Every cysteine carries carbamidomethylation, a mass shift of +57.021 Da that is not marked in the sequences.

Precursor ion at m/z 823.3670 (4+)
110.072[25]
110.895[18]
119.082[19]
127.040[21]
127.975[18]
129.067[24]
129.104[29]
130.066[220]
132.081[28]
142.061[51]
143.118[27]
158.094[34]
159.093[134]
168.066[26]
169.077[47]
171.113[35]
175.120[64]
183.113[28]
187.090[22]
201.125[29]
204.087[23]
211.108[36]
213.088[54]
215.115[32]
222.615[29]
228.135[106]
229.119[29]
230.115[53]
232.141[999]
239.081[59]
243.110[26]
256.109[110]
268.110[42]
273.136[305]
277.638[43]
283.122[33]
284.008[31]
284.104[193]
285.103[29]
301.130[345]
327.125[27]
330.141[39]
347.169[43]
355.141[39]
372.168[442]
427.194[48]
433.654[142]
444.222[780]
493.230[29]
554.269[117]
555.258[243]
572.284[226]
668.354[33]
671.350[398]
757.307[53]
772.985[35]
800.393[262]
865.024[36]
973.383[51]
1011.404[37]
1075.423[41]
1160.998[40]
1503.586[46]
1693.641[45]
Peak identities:
232.141 y2+
444.222 y4+
372.168 b3+
671.350 y6+
301.130 b2+
273.136 a2+
800.393 y7+
555.258 b5-NH3+
572.284 b5+
284.104 b2-NH3+
159.093 W immonium
554.269 b5-H2O+
228.135 int. VQ
175.120 y1+
213.088 int. PD
230.115 int. TQ
427.194 y4-NH3+
277.638 y5-H2O++
347.169 y3+
355.141 b3-NH3+
330.141 y3-NH3+
211.108 int. VE-H2O
171.113 int. AV
158.094 y1-NH3+
283.122 b2-H2O+
215.115 y2-NH3+
229.119 int. VE
201.125 int. VT
222.615 y4++
183.113 int. VT-H2O
143.118 int. AV-CO
110.072 H immonium
Matches:
1. NWAVTQPDNWHGHELGGSEDCVEVQPDGR via the M+1 peak (85%)
Mods: only the fixed ones | Share of listed intensity explained: 78% | Backbone bonds with an ion: 9 of 28 | From protein: Asialoglycoprotein receptor 2 (ASGR2, P07307) | Residues: 258-286 | Measured neutral mass: 3289.439 Da (M+1 peak)

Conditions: The specimen is from Homo sapiens. Digest: trypsin. Tandem mass spectra were obtained by HCD.